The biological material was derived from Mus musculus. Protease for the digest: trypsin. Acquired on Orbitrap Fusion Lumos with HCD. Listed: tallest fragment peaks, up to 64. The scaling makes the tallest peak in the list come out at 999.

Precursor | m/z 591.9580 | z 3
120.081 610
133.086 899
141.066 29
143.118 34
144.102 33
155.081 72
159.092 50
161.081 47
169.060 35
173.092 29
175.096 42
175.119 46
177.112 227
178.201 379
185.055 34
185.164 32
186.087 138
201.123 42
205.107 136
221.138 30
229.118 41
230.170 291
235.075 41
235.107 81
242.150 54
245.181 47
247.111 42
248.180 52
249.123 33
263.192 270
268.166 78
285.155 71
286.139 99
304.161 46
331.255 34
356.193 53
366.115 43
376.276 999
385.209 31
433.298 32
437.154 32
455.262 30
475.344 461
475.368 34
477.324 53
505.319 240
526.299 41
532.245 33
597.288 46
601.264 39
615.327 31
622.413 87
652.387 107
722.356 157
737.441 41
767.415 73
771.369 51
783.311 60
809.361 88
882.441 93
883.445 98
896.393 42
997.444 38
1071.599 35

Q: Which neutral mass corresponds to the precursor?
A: 1772.852 Da; that is (m/z − 1.00728) times 3.

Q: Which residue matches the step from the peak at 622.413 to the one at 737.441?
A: The gap amounts to 115.028; the matching residue is aspartate (D) at residue mass 115.027.

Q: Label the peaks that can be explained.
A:
376.276: y1 +K[TMT6plex]
475.344: y2 +V
622.413: y3 +F
737.441: y4 +D
286.139: b3 +ADV
385.209: b4 +V
532.245: b5 +M[Oxidation]
169.060: b2-H2O
601.264: b6-H2O
366.115: int(M[Oxidation]SM)
437.154: int(M[Oxidation]SMA)
120.081: imm F
230.170: whole tag

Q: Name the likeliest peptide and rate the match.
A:
#1 ADVVM[Oxidation]SMATDDFVK[TMT6plex] (98%)

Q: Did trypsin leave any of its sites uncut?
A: No site was missed.